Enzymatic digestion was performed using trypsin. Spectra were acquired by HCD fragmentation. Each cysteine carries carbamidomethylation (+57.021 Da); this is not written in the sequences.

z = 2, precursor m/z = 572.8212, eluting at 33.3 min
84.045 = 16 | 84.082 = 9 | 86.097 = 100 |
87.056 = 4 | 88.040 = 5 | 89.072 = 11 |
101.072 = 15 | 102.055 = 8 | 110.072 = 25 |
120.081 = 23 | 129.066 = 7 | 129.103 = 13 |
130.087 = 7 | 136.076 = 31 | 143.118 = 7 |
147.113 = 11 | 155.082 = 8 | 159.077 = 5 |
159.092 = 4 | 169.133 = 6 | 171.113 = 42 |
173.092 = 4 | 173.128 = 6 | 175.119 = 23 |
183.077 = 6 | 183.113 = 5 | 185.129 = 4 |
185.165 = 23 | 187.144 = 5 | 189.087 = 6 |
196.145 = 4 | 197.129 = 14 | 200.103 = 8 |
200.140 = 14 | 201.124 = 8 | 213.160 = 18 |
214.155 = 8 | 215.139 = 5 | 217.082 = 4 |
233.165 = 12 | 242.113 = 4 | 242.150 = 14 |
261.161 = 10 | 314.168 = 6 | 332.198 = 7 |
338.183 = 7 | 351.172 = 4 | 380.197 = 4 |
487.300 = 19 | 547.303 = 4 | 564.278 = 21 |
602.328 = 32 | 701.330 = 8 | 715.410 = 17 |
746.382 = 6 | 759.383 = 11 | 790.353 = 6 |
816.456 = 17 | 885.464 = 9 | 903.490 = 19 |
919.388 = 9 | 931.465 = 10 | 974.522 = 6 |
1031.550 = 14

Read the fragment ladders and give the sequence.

For precursor m/z 572.8212 and charge 2+: neutral mass 1143.628 Da.

We read the y series from the C-terminus, starting from water plus a proton (19.018):
y1 175.119: +156.101 = R
y 487.300: +312.181 = an unassigned stretch
y 602.328: +115.028 = D
y 715.410: +113.082 = L/I
y 816.456: +101.046 = T
y 903.490: +87.034 = S
y 974.522: +71.032 = A
y 1031.550: +57.028 = G
Delta mass, final y ion to intact peptide (MH+): 113.09 = L/I

b ions, from the N-terminus, starting at a proton (1.007):
b2 171.113: +170.106 = perhaps A + V, or G + L/I (order unknown)
b3 242.150: +71.037 = A

From these steps alone: LGASTLD{312.181}R. L = Leu or Ile.

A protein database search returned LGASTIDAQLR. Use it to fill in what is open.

312.181: AQL, 312.180 by calculation
Whole peptide: calculated 1143.625 Da, measured 1143.628.

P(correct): 0.99
Matched peaks:
86.10	immonium L/I
171.11	b(2)
602.33	y(5)
175.12	y(1)
903.49	y(8)
487.30	y(4)
816.46	y(7)
715.41	y(6)
84.05	immonium Q-NH3
101.07	immonium Q
242.15	b(3)
197.13	int. TI-H2O
1031.55	y(10)
200.10	int. AQ
214.16	a(3)
129.07	int. GA
143.12	a(2)
974.52	y(9)
189.09	int. ST
187.14	int. TI-CO
215.14	int. TI
88.04	immonium D
159.08	int. AS